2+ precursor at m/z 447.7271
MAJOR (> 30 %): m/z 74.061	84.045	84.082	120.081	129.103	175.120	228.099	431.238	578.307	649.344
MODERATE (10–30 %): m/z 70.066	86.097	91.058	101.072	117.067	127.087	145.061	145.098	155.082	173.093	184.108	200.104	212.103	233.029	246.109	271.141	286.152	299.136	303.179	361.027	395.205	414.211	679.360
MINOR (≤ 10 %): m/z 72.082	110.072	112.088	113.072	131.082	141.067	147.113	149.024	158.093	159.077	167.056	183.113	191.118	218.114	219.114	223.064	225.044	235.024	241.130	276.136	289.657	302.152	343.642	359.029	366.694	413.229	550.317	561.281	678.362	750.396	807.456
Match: SGTAFQQR - almost certain, 99%
Molecular formula: C37H59N13O13
Calculated mass: 893.4355 Da
Backbone bonds with an ion: 6 of 7
Observed mass: 893.440 Da
Stretches of unproven order: S1-G2
Assignments:
* 175.120 = y(1)
* 303.179 = y(2)
* 431.238 = y(3)
* 578.307 = y(4)
* 289.657 = y(4)²⁺
* 649.344 = y(5)
* 750.396 = y(6)
* 145.061 = b(2)
* 246.109 = b(3)
* 158.093 = y(1)-NH3
* 286.152 = y(2)-NH3
* 413.229 = y(3)-H2O
* 414.211 = y(3)-NH3
* 561.281 = y(4)-NH3
* 366.694 = y(6)-H2O²⁺
* 395.205 = y(7)-H2O²⁺
* 228.099 = b(3)-H2O
* 299.136 = b(4)-H2O
* 117.067 = a(2)
* 218.114 = a(3)
* 131.082 = internal GT-CO
* 141.067 = internal GT-H2O
* 145.098 = internal TA-CO
* 155.082 = internal TA-H2O
* 159.077 = internal GT
* 173.093 = internal TA
* 191.118 = internal AF-CO
* 219.114 = internal AF
* 276.136 = internal FQ
* 74.061 = Imm-T
* 84.045 = Imm-Q-NH3
* 101.072 = Imm-Q
* 112.088 = Imm-R-NH3
* 120.081 = Imm-F

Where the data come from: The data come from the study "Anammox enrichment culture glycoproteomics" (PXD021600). Species in the dataset: Candidatus Kuenenia stuttgartensis and Candidatus Brocadia sapporoensis. Experimental condition: material: enrichment culture biomass. Protein cleavage by trypsin. Spectra were recorded on Q Exactive using HCD fragmentation.